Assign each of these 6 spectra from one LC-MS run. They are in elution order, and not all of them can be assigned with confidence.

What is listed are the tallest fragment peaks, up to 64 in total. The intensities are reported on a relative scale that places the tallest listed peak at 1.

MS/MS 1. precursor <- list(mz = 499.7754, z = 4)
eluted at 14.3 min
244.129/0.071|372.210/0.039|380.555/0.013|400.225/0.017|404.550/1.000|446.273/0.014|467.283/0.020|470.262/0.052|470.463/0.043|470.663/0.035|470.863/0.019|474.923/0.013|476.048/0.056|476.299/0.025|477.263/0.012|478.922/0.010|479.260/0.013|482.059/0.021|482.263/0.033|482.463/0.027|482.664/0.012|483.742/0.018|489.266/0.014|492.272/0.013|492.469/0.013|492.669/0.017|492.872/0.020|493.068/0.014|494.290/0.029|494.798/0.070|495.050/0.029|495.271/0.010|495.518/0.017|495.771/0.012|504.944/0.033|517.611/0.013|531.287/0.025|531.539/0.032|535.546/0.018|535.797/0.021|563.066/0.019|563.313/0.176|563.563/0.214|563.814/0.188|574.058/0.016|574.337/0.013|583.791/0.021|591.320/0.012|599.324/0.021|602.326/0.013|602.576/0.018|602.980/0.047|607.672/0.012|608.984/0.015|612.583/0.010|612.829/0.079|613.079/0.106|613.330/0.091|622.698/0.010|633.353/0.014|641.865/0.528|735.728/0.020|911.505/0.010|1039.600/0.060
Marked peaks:
400.225: y8 2+
446.273: y4
474.923: b15 3+
477.263: y10 2+
495.271: p-H2O 4+
495.518: p-NH3 4+
495.771: p-NH3 4+ isotope
517.611: b16 3+
574.337: y5
599.324: b12 2+
633.353: y13-H2O 2+
Peptide call: RATGGNRTKTPGPGAQSALR, low, 55%

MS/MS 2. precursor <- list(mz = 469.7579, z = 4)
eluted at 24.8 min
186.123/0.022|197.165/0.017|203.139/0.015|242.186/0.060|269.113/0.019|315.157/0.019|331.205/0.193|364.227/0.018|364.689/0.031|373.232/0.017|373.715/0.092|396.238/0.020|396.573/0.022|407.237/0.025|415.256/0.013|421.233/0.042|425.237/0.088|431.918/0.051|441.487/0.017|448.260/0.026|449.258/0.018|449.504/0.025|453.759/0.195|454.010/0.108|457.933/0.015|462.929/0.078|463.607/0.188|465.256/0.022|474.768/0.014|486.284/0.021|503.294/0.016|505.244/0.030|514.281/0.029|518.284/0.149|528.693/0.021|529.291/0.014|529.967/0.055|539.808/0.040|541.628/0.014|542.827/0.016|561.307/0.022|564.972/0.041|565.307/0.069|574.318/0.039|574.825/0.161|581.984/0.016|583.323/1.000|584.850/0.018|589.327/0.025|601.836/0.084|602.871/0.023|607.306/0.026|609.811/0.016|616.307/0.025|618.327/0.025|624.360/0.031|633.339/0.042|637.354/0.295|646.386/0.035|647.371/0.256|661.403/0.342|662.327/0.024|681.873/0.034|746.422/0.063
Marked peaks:
315.157: b5 2+
364.689: b6 2+
421.233: b7 2+
425.237: y7 2+
453.759: p-CH4SO 4+
454.010: p-CH4SO 4+ isotope
465.256: p-H2O 4+
474.768: y8 2+
486.284: a4
503.294: y4
514.281: b4
518.284: y9 2+
529.967: y14 3+
542.827: y10-CH4SO 2+
574.825: y10 2+
624.360: y11 2+
681.873: y12 2+
Peptide call: C[Carbamidomethyl]KPKDVISVAM[Oxidation]KQRSL, very high, 99%
Mods: carbamidomethylation on C1 and oxidation on M11
Monoisotopic mass: 1875.0070 Da
Cleavages seen: 8 of 15
Peptide ends: one end was not made by the enzyme

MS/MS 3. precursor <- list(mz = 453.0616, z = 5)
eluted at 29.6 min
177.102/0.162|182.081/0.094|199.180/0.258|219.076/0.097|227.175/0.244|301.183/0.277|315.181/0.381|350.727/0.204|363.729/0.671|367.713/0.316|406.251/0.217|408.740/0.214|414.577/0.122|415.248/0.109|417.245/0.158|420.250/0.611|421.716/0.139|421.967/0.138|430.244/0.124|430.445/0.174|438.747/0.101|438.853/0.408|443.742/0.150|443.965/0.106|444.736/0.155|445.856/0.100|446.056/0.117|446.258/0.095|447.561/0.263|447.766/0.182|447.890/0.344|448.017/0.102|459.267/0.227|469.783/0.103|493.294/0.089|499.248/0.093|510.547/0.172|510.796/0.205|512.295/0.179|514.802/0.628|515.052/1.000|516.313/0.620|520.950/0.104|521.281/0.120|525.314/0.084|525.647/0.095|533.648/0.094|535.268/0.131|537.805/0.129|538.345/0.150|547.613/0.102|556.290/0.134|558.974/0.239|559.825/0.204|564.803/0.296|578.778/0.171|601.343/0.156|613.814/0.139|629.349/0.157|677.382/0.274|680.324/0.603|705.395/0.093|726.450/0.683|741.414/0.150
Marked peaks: no ion series assigned
Peptide call: no peptide assigned

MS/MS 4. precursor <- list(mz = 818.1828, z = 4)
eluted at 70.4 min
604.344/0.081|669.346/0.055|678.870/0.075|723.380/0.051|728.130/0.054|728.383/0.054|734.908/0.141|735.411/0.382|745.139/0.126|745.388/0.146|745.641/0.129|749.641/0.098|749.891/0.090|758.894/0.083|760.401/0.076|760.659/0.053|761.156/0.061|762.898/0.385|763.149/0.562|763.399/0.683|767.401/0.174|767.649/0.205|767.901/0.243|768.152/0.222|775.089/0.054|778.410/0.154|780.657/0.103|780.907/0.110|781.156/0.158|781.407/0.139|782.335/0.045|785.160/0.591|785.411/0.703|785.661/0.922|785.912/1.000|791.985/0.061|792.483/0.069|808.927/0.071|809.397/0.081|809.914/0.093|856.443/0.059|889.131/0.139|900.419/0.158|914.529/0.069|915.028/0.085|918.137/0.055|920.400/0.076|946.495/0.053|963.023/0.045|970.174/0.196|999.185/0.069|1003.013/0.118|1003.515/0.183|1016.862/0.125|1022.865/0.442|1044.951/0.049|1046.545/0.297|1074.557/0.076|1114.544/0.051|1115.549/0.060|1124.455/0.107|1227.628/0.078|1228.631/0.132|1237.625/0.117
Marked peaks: no ion series assigned
Peptide call: none found

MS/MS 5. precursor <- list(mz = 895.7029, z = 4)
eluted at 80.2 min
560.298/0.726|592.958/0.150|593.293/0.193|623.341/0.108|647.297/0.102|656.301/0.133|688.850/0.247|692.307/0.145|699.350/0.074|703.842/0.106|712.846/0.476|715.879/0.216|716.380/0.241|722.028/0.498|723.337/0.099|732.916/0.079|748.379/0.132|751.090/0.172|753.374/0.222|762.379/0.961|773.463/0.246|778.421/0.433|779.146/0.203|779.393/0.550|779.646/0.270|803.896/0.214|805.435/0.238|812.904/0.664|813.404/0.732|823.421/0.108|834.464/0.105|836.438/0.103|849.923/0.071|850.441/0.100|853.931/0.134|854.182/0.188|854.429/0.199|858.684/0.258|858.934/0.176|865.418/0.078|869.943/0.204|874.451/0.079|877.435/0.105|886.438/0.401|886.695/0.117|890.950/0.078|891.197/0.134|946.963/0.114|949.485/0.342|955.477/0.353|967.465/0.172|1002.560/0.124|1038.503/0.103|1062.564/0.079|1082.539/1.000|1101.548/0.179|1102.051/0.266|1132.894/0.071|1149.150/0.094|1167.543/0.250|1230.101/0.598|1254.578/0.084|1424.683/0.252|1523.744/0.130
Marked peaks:
560.298: y10 2+
592.958: y16 3+
593.293: y16 3+ isotope
688.850: y13 2+
723.337: y19 3+
890.950: p-NH3 4+
891.197: p-NH3 4+ isotope
949.485: y8
1101.548: b19 2+
1102.051: b19 2+ isotope
1230.101: b22 2+
Peptide call: KIGPRPPAFAFVEFEDERDAADAVRGRDGIEF isolated at M+2, low, 60%

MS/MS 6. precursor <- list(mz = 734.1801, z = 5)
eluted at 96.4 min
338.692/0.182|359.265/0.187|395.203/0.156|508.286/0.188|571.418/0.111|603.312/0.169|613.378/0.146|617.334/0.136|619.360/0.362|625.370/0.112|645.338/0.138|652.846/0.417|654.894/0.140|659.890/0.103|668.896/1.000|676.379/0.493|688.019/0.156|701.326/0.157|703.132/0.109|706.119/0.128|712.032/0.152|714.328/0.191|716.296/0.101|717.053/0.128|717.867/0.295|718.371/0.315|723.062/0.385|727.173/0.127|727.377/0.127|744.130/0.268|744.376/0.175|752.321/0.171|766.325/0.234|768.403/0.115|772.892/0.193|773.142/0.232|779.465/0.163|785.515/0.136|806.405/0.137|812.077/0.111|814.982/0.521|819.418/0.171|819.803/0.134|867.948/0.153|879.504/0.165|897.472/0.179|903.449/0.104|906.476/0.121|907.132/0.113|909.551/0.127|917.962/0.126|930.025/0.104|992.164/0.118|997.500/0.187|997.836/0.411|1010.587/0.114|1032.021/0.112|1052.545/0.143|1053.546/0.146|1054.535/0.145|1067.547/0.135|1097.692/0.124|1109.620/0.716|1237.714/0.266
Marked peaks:
338.692: y6 2+
395.203: y3
508.286: y4
617.334: y12 2+
676.379: y6
688.019: b19 3+
717.867: y14 2+
718.371: y14 2+ isotope
727.377: b14-NH3 2+
906.476: b26 3+
997.500: b29 3+
997.836: b29 3+ isotope
1053.546: b31 3+
1054.535: y20-NH3 2+
Peptide call: QASM[Oxidation]ARLAELVGRAAEYVEAVNSGKVTGDPAIGRY isolated at M+1, very low, 35%

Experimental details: The sample was sourced from Chlamydomonas reinhardtii. Recorded for this sample: run type: fraction series; strain: UTEX 90; material: whole-cell native extract; treatment: DSSO crosslinking (0.5 mM, 1 hour); extract: size exclusion chromatography fraction of native extract; fraction: SEC fraction 6. The digesting enzyme was chymotrypsin. MS2 spectra: CID, acquired on Orbitrap Fusion Lumos.